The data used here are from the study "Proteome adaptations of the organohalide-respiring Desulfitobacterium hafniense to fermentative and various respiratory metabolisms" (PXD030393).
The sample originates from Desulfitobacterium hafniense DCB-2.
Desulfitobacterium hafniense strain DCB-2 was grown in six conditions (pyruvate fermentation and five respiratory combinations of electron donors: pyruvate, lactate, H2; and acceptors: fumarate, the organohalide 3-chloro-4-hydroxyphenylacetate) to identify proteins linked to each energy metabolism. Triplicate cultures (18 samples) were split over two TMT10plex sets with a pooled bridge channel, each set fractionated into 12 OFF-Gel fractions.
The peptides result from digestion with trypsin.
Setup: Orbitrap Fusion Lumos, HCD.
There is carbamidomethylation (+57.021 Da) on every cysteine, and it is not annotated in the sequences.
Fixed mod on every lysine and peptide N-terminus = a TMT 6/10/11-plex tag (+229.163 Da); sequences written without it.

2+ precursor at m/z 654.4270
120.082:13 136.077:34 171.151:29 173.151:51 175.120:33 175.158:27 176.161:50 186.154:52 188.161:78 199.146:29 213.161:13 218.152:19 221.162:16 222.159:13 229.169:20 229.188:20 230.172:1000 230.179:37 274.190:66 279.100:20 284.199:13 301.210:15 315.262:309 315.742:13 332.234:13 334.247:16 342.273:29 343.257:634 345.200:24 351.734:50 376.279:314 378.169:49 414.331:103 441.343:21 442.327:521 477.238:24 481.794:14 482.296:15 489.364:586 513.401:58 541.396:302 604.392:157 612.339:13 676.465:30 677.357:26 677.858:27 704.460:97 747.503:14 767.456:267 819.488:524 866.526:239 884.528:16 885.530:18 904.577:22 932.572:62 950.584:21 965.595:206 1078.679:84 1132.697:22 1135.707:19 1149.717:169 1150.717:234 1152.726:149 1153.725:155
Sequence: LVVYDIK, 0.99
Mods: only the fixed ones | Elemental formula: C57[13C]8H108N10[15N]2O15 | Monoisotopic mass: 1306.8266 Da | Precursor error: +9.8 ppm | Bonds covered: 6 of 6 | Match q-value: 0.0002 | Observed mass: 1306.839 Da | Residues whose order the peaks leave open: none
Interpreted peaks:
| m/z | ion |
|---|---|
| 230.172 | whole tag |
| 343.257 | b1 |
| 489.364 | y2 |
| 819.488 | b5 |
| 442.327 | b2 |
| 376.279 | y1 |
| 315.262 | a1 |
| 541.396 | b3 |
| 767.456 | y4 |
| 866.526 | y5 |
| 965.595 | y6 |
| 604.392 | y3 |
| 414.331 | a2 |
| 704.460 | b4 |
| 932.572 | b6 |
| 513.401 | a3 |
| 378.169 | internal VYD |
| 136.077 | imm(Y) |
| 676.465 | a4 |
| 171.151 | internal VV-CO |
| 199.146 | internal VV |
| 477.238 | internal VVYD |
| 904.577 | a6 |
| 279.100 | internal YD |